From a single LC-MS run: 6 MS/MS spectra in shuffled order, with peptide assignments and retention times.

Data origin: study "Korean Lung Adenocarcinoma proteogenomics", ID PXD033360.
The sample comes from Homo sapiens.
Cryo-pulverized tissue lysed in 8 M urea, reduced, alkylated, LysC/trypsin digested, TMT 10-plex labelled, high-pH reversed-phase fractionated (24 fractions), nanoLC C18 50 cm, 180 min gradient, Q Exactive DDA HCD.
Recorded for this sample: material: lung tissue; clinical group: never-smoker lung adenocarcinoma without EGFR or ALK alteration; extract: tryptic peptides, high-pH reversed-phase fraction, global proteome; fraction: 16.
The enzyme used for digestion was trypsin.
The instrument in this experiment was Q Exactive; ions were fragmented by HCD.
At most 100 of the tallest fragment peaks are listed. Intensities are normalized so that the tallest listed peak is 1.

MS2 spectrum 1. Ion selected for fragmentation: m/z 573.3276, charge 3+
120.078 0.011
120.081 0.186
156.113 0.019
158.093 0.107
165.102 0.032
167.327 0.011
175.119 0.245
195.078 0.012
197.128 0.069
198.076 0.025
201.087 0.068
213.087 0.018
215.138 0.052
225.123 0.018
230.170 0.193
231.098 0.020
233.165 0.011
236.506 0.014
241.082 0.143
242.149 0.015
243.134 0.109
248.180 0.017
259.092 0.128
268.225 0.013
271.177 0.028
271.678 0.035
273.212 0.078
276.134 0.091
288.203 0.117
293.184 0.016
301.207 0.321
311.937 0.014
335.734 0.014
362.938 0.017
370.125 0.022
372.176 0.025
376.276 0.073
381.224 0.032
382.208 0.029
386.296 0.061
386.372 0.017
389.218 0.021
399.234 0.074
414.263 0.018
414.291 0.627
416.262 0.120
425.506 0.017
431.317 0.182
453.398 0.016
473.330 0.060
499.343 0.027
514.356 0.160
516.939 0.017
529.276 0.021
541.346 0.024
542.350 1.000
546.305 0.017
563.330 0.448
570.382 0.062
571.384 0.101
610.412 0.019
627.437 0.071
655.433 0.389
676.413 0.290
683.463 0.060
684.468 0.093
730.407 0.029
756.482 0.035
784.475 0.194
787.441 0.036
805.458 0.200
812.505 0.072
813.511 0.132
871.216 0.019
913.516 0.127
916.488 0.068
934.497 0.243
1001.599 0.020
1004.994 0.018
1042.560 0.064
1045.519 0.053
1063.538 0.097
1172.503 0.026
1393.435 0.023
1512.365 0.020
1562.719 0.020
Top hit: (+229.16)-ALQLEEELFQLR
Confidence in the match: secure
Assignments: b(3) 542.350 | b(2) 414.291 | y(4) 563.330 | b(4) 655.433 | b(1) 301.207 | y(5) 676.413 | y(1) 175.119 | y(7) 934.497 | y(6) 805.458 | b(5) 784.475 | cleaved tag 230.170 | F immonium 120.081 | a(3) 514.356 | int(EE-H2O) 241.082 | int(EE) 259.092 | b(6) 913.516 | y(3) 416.262 | y(2) 288.203 | int(LE) 243.134 | y(1)-NH3 158.093 | y(8) 1063.538 | int(FQ) 276.134 | a(1) 273.212 | y(3)-NH3 399.234 | a(4) 627.437 | y(7)-H2O 916.488 | b(7) 1042.560 | a(2) 386.296 | int(LE-CO) 215.138 | y(6)-H2O 787.441 | a(5) 756.482 | y(2)-NH3 271.177 | int(LEE) 372.176 | int(LFQ) 389.218 | int(EE-CO) 231.098 | int(LE-H2O) 225.123 | y(4)-NH3 546.305 | int(LQ) 242.149
Recorded at 173.9 min

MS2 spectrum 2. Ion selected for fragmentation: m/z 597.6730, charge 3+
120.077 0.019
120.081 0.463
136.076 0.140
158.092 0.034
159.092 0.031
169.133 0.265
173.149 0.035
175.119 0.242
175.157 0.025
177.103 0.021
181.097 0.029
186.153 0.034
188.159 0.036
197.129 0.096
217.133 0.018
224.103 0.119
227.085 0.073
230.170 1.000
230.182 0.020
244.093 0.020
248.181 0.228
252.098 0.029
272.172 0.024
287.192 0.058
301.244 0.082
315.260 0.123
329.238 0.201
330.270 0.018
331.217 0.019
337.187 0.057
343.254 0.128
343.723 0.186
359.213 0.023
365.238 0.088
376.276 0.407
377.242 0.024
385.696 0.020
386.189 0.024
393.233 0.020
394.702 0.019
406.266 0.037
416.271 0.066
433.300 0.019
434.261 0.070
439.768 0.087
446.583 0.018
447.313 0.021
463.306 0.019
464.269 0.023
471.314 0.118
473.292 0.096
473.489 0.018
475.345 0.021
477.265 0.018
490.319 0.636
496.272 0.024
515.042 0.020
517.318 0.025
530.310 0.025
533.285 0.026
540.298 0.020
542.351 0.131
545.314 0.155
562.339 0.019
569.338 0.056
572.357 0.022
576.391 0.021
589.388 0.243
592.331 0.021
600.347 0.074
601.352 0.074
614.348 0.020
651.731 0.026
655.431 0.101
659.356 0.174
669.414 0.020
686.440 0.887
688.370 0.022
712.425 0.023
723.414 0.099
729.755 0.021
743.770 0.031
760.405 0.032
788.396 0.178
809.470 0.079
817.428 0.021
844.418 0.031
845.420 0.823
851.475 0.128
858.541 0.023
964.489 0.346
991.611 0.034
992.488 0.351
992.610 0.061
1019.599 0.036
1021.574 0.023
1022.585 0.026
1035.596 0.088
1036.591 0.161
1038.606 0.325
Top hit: (+229.16)-VSENEGFIPVNK(+229.16)
Confidence in the match: secure
Assignments: cleaved tag 230.170 | y(4) 686.440 | b(6) 845.420 | y(2) 490.319 | F immonium 120.081 | y(1) 376.276 | b(7) 992.488 | a(7) 964.489 | int(PV-CO) 169.133 | y(3) 589.388 | b(1) 329.238 | y(4) 2+ 343.723 | b(5) 788.396 | b(4) 659.356 | b(3) 545.314 | int(PV) 197.129 | y(2)-NH3 473.292 | a(1) 301.244 | b(2) 416.271 | a(5) 760.405 | a(3) 517.318 | y(10) 2+ 688.370 | y(3)-NH3 572.357 | a(6) 817.428 | int(EN) 244.093 | y(4)-NH3 669.414
Recorded at 143.6 min

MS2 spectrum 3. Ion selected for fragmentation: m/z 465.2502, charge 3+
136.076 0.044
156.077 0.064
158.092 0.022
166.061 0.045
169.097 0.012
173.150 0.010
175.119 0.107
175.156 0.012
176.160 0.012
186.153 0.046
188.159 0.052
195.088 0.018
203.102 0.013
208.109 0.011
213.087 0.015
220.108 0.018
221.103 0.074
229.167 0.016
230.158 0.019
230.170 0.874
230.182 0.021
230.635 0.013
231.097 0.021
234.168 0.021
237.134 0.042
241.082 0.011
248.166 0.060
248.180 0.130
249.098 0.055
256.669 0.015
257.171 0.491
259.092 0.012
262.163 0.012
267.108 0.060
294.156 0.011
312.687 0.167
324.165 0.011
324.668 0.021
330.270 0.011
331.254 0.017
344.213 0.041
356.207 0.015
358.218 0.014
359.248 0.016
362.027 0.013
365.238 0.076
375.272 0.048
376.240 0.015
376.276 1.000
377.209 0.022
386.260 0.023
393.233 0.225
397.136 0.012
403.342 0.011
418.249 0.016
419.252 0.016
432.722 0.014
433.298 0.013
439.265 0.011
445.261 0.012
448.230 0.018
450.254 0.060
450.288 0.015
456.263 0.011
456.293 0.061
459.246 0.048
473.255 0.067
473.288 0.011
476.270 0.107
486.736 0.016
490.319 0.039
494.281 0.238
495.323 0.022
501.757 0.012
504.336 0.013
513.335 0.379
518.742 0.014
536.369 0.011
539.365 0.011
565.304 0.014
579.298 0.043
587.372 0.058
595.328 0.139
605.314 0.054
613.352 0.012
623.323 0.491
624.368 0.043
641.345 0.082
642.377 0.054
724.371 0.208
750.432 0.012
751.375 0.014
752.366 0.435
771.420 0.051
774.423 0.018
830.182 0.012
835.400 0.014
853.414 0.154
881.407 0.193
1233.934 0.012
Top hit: (+229.16)-YTEEEHK(+229.16)
Confidence in the match: secure
Assignments: y(1) 376.276 | cleaved tag 230.170 | y(2) 2+ 257.171 | b(3) 623.323 | b(4) 752.366 | y(2) 513.335 | b(2) 494.281 | b(1) 393.233 | a(4) 724.371 | b(5) 881.407 | y(3)-H2O 2+ 312.687 | a(5) 853.414 | a(3) 595.328 | b(2)-H2O 476.270 | a(1) 365.238 | int(EH) 267.108 | int(EH-H2O) 249.098 | b(3)-H2O 605.314 | y(3) 642.377 | y(4) 771.420 | parent-H2O 3+ 459.246 | Y immonium 136.076 | y(3)-H2O 624.368 | y(2)-H2O 495.323 | y(4)-H2O 2+ 377.209 | int(TE) 231.097 | y(1)-NH3 359.248 | int(TE-H2O) 213.087 | int(TE-CO) 203.102 | int(EE) 259.092 | int(EE-H2O) 241.082
Recorded at 82.1 min

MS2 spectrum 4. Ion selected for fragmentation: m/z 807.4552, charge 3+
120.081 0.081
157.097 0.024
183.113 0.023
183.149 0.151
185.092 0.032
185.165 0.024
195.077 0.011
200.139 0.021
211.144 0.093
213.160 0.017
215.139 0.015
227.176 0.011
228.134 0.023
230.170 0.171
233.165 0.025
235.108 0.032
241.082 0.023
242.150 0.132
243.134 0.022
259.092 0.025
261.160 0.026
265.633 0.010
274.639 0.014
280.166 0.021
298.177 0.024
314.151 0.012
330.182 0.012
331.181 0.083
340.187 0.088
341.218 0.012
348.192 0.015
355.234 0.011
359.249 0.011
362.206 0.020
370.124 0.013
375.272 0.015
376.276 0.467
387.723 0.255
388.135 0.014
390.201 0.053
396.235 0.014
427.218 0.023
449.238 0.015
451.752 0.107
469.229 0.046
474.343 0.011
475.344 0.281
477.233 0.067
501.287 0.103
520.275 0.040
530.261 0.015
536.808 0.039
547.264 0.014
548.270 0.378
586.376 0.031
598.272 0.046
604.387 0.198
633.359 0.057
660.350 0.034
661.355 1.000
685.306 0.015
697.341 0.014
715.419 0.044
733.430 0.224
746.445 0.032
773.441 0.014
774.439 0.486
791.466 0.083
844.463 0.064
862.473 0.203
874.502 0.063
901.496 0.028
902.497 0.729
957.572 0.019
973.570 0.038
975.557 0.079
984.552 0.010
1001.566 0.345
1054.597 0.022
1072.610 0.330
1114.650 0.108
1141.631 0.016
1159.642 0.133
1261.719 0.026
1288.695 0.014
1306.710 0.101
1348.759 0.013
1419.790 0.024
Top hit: (+229.16)-C(+57.02)SALLQVIFSPLEEEVK(+229.16)
Confidence in the match: secure
Assignments: b(4) 661.355 | b(6) 902.497 | b(5) 774.439 | y(1) 376.276 | b(3) 548.270 | b(7) 1001.566 | y(7) 1072.610 | y(2) 475.344 | y(4) 733.430 | y(5) 862.473 | y(3) 604.387 | cleaved tag 230.170 | int(PL-CO) 183.149 | y(8) 1159.642 | int(LQ) 242.150 | b(8) 1114.650 | y(9) 1306.710 | int(PL) 211.144 | int(PLE) 340.187 | F immonium 120.081 | y(6) 975.557 | b(2) 477.233 | y(5)-H2O 844.463 | a(6) 874.502 | a(4) 633.359 | b(1) 390.201 | int(PLEE) 469.229 | int(PLEEE) 598.272 | y(4)-H2O 715.419 | a(3) 520.275 | y(7) 2+ 536.808 | a(7) 973.570 | int(SP) 185.092 | int(FS) 235.108 | a(5) 746.445 | y(3)-H2O 586.376 | b(9) 1261.719 | int(IF) 261.160 | int(EE) 259.092 | int(IF-CO) 233.165 | int(VI-CO) 185.165 | y(10) 1419.790 | int(SPL) 298.177 | int(SP-CO) 157.097 | int(EE-H2O) 241.082 | int(SPLE) 427.218 | int(QV) 228.134 | int(LE) 243.134 | y(7)-H2O 1054.597 | int(SPL-H2O) 280.166 | int(QV-CO) 200.139 | a(1) 362.206 | int(VI) 213.160 | y(8)-H2O 1141.631 | a(2) 449.238 | b(3)-H2O 530.261 | int(IFS) 348.192 | int(LE-CO) 215.139 | y(9)-H2O 1288.695 | int(PLEEEV) 697.341 | int(EEE) 388.135 | int(EEE-H2O) 370.124 | b(10) 1348.759 | int(IFS-H2O) 330.182 | int(LQV) 341.218 | y(1)-NH3 359.249 | int(LLQ) 355.234 | int(LL) 227.176
Recorded at 180.0 min

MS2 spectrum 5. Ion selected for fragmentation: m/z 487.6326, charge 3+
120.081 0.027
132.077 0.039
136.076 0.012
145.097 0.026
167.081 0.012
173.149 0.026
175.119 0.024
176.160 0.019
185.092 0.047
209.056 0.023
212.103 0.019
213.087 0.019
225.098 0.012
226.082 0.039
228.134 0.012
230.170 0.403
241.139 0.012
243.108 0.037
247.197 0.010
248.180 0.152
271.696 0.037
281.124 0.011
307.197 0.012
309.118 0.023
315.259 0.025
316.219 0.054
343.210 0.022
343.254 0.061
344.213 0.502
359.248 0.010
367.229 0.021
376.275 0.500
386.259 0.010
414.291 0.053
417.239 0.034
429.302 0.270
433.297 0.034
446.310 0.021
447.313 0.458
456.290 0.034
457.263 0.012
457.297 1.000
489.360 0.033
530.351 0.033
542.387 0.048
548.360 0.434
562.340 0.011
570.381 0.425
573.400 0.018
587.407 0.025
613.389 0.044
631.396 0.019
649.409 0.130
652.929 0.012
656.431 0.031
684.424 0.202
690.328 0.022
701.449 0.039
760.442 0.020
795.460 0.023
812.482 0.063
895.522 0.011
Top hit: (+229.16)-NLINQTTAK(+229.16)
Confidence in the match: secure
Assignments: b(2) 457.297 | b(1) 344.213 | y(1) 376.275 | y(2) 447.313 | y(3) 548.360 | b(3) 570.381 | cleaved tag 230.170 | a(2) 429.302 | b(4) 684.424 | y(4) 649.409 | b(5) 812.482 | a(1) 316.219 | a(3) 542.387 | int(NQ) 243.108 | y(3)-H2O 530.351 | a(4) 656.431 | b(5)-NH3 795.460 | y(5)-NH3 760.442 | y(4)-H2O 631.396 | int(IN) 228.134 | b(6)-H2O 895.522 | y(1)-NH3 359.248
Recorded at 115.6 min

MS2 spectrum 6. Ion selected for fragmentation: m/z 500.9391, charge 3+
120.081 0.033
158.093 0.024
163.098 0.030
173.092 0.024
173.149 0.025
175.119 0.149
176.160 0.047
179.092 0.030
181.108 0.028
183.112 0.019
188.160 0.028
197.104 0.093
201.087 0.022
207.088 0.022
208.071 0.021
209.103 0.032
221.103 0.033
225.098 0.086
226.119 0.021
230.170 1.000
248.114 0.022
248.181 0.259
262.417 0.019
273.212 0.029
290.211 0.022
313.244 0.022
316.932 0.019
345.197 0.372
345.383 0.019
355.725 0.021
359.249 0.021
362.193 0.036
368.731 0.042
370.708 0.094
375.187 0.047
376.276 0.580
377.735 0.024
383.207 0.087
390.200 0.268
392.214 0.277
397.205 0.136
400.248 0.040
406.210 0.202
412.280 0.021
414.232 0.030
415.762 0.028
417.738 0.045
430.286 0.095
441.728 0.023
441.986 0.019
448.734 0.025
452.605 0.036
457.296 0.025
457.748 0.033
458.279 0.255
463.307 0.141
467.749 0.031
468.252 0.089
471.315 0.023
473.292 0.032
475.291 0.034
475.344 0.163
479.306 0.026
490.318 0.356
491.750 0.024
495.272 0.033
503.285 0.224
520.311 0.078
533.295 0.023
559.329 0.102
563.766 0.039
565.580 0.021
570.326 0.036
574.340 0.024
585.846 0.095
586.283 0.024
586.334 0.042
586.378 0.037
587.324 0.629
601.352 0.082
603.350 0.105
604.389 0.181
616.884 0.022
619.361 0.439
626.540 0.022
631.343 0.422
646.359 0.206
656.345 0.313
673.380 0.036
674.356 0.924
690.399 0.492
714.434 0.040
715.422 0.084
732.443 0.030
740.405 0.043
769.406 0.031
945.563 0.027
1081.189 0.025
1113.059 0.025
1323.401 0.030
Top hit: (+229.16)-DIESHAENK(+229.16)
Confidence in the match: secure
Assignments: cleaved tag 230.170 | b(4) 674.356 | b(3) 587.324 | y(1) 376.276 | y(4) 690.399 | y(3) 619.361 | b(1) 345.197 | y(2) 490.318 | b(4)-H2O 656.345 | b(2) 458.279 | a(4) 646.359 | b(5) 2+ 406.210 | b(5)-H2O 2+ 397.205 | a(3) 559.329 | a(2) 430.286 | int(SH-CO) 197.104 | int(SH) 225.098 | y(3)-H2O 601.352 | y(6) 2+ 457.748 | int(HA) 209.103 | y(2)-NH3 473.292 | y(5) 2+ 414.232 | int(HA-CO) 181.108 | int(AE-CO) 173.092 | b(6) 2+ 441.728 | int(SH-H2O) 207.088 | int(AE) 201.087 | y(1)-NH3 359.249
Recorded at 85.9 min